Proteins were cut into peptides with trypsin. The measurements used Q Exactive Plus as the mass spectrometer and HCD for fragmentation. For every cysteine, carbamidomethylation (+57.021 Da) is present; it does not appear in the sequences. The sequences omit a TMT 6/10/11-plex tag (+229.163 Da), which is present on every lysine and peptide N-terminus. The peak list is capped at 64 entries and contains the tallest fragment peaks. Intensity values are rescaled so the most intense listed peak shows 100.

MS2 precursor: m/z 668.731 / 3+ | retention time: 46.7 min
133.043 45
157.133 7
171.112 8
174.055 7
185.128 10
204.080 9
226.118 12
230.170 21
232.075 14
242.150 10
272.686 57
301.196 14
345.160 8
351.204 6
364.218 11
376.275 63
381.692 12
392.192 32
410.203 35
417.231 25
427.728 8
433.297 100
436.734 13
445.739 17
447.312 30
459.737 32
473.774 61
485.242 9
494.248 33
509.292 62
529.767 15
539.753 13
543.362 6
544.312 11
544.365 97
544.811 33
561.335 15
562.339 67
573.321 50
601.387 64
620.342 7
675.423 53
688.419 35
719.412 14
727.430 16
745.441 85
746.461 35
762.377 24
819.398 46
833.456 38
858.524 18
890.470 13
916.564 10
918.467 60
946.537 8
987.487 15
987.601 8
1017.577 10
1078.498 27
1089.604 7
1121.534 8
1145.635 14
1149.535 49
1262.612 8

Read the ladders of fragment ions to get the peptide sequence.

At charge 3+, a precursor m/z of 668.731 gives a neutral mass of 2003.171 Da.

The y-ion series, read from the C-terminus, with a start of 19.018 (water plus a proton):
y1 376.275: +357.257 = K(+229.16)
y2 433.297: +57.022 = G
y3 562.339: +129.042 = E
y4 675.423: +113.084 = L/I
y5 746.461: +71.038 = A
y7 916.564: +170.103 = perhaps A + V, or G + L/I (order unknown)
y8 987.601: +71.037 = A
Interval from the last y ion to the full peptide (MH+): 1016.58 = a gap (residues unknown)

b series, read from the N-terminus, starting from a proton (1.007):
b ion 620.342: +619.335 = a gap (residues unknown)
b ion 719.412: +99.070 = V
b ion 833.456: +114.044 = N
b ion 946.537: +113.081 = L/I
b ion 1017.577: +71.040 = A
b ion 1145.635: +128.058 = perhaps Q, or A + G (order unknown)

The complement of y 916.564 lies 57.01 from b 1145.635: G
The complement of y 746.461 lies 113.09 from b 1145.635: L/I

From these steps alone: <619.335>VNLAAGLALEGK. Leu and Ile weigh the same, so both are written L.

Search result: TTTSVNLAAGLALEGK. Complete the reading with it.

619.335: (+229.16)-TTTS, 619.338 by calculation
Peptide mass: 2003.167 Da (calculated).

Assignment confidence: firm, 99%
Ion assignments: 433.297 [y2+], 562.339 [y3+], 376.275 [y1+], 675.423 [y4+], 833.456 [b6+], 746.461 [y5+], 230.170 [intact tag], 727.430 [y13-H2O++], 719.412 [b5+], 1145.635 [b10+], 1017.577 [b8+], 242.150 [int. AGL], 916.564 [y7+], 987.601 [y8+], 946.537 [b7+], 620.342 [b4+]